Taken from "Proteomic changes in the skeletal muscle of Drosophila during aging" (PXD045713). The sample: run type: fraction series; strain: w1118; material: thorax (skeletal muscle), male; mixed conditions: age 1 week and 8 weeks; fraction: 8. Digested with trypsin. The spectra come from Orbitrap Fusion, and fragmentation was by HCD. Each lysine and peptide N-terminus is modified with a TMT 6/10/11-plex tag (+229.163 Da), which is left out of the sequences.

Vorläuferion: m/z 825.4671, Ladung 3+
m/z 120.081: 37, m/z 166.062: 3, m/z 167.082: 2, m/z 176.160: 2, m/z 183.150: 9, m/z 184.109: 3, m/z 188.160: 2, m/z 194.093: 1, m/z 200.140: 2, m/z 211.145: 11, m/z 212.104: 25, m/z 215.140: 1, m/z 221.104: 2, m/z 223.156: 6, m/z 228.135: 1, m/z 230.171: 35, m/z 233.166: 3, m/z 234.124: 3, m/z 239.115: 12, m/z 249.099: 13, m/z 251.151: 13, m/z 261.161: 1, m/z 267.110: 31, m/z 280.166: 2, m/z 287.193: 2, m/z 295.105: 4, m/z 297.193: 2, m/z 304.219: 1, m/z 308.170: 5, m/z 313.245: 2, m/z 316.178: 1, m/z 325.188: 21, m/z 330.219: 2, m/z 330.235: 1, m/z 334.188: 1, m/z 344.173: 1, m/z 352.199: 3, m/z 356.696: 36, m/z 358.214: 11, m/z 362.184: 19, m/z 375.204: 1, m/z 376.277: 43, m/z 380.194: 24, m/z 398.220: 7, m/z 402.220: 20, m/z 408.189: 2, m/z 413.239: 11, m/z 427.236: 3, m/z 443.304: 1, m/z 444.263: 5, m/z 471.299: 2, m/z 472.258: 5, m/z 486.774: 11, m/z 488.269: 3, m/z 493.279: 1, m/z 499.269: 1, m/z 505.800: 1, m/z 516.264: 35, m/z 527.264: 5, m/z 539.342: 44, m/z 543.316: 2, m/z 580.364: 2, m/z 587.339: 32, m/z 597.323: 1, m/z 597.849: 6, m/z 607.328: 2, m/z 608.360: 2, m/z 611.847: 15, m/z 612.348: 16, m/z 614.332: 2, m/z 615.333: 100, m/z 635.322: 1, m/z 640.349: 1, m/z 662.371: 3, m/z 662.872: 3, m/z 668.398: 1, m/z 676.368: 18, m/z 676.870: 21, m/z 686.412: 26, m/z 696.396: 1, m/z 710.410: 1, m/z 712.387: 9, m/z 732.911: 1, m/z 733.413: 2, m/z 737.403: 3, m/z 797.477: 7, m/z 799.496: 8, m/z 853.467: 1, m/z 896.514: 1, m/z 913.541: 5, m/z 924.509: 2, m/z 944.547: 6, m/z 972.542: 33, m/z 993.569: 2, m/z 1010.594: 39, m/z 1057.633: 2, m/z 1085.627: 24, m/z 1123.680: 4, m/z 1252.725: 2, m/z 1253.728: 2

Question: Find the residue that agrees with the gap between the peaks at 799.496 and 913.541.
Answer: The peaks are 114.045 apart, matching asparagine (N) with residue mass 114.043.

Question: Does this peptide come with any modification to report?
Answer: Modifications to report: none.

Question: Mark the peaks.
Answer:
  376.277 y1 +K
  539.342 y2 +Y
  686.412 y3 +F
  799.496 y4 +L
  913.541 y5 +N
  1010.594 y6 +P
  505.800 y6(2+)
  1123.680 y7 +I
  1252.725 y8 +E
  287.193 b1 +G
  402.220 b2 +D
  516.264 b3 +N
  615.333 b4 +V
  712.387 b5 +P
  972.542 b7 +IF
  1085.627 b8 +L
  611.847 b9(2+) +H
  676.368 b10(2+) +E
  732.911 b11(2+) +I
  668.398 y3-18
  896.514 y5-17
  993.569 y6-17
  597.323 b4-18
  488.269 a3
  587.339 a4
  944.547 a7
  1057.633 a8
  183.150 internal PI-28
  184.109 internal PN-28
  200.140 internal NL-28
  211.145 internal PI
  212.104 internal PN
  223.156 internal LH-28
  228.135 internal NL
  233.166 internal IF-28
  239.115 internal HE-28
  249.099 internal HE-18
  251.151 internal LH
  261.161 internal IF
  267.110 internal HE
  325.188 internal IPN
  358.214 internal PIF
  362.184 internal LHE-18
  375.204 internal NLF
  380.194 internal LHE
  398.220 internal FLH
  471.299 internal PIFL
  472.258 internal PNLF
  493.279 internal LHEI
  527.264 internal FLHE
  608.360 internal PIFLH
  635.322 internal PNLFY
  737.403 internal PIFLHE
  120.081 imm(F)
  230.171 whole tag
  612.348 b9(2+)+i
  676.870 b10(2+)+i
  733.413 b11(2+)+i
  1253.728 y8+i

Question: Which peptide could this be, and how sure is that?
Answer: GDNVPIFLHEIPNLFYK [0.99]

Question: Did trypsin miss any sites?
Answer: No site was missed.

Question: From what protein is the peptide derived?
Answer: GM14349p (anon-WO0153538.36, Q9VAC1), residues 134 to 150.

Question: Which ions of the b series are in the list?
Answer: b1, b2, b3, b4, b5, b7, b8, b9, b10 and b11.

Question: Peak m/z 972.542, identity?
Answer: m/z 972.542 is assigned as b7, that is, the first 7 residues (GDNVPIF), charge 1+.